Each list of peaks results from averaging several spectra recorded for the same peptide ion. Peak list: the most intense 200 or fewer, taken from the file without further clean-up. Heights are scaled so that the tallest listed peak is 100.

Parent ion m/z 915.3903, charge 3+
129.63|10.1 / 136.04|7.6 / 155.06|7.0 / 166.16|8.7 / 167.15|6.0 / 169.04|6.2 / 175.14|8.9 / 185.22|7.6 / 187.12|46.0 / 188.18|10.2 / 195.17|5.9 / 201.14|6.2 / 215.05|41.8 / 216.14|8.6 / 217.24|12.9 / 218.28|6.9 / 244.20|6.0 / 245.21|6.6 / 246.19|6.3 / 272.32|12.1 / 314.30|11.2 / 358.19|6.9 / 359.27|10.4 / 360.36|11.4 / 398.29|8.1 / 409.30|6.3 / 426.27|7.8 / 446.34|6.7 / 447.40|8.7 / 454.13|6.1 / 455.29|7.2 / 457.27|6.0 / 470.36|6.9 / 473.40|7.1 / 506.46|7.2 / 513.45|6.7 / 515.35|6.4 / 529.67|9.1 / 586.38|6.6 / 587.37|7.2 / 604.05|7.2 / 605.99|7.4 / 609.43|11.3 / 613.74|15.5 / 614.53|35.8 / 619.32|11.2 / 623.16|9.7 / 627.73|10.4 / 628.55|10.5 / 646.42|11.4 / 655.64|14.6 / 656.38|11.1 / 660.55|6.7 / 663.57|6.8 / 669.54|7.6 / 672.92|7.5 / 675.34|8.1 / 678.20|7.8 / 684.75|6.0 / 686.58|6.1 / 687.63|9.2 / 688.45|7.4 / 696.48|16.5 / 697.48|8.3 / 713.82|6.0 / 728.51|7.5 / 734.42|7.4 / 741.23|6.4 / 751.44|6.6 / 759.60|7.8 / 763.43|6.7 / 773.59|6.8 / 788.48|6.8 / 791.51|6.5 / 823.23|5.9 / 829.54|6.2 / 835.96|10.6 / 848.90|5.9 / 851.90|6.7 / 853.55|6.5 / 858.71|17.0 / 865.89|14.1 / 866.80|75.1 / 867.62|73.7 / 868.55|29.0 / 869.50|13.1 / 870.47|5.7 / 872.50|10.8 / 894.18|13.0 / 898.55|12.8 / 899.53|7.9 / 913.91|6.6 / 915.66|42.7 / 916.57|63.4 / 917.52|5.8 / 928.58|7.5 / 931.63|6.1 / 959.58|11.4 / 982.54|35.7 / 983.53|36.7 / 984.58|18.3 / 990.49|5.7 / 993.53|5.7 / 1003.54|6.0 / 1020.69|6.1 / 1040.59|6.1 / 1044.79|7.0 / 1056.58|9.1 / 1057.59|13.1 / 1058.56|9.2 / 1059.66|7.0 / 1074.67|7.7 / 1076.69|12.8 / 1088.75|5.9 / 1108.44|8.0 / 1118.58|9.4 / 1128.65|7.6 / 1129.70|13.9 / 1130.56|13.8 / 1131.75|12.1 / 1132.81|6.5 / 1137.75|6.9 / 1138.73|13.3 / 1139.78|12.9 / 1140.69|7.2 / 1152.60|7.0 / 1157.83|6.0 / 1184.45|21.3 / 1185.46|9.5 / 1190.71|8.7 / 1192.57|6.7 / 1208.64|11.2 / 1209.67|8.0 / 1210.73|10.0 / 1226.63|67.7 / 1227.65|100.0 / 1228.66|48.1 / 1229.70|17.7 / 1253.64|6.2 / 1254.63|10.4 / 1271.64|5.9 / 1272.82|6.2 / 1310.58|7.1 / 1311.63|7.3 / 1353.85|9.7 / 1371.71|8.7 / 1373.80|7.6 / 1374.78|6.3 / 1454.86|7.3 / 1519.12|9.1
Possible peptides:
#1 DVVSEGM[Oxidation]GHQ[Deamidated]AGSVM[Oxidation]PFDGNSYSSPR, 95%
Mods: oxidation on M7, deamidation on Q10 and oxidation on M15
Molecular formula: C113H170N32O44S2
Bond coverage: 18 of 25
Interpreted peaks: 1226.63 is y11; 187.12 is a2; 215.05 is b2; 982.54 is y9; 696.48 is y6; 1129.70 is y10; 1057.59 is b10; 272.32 is y2; 609.43 is y5; 1208.64 is y11-H2O; 314.30 is b3; 1254.63 is b13-H2O; 359.27 is y3; 1058.56 is b10 iso1; 687.63 is y12++; 529.67 is b10++; 175.14 is y1; 1371.71 is b14; 697.48 is y6 iso1; 1209.67 is y11-H2O iso1; 1373.80 is y12; 1128.65 is b11; 928.58 is b9; 734.42 is b7; 587.37 is b6; 446.34 is y4; 791.51 is b8; 1374.78 is y12 iso1; 686.58 is b14++

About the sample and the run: The sample was sourced from Zea mays. Fragmented using HCD. Fragments were measured at unit resolution, so match them within 0.5 m/z.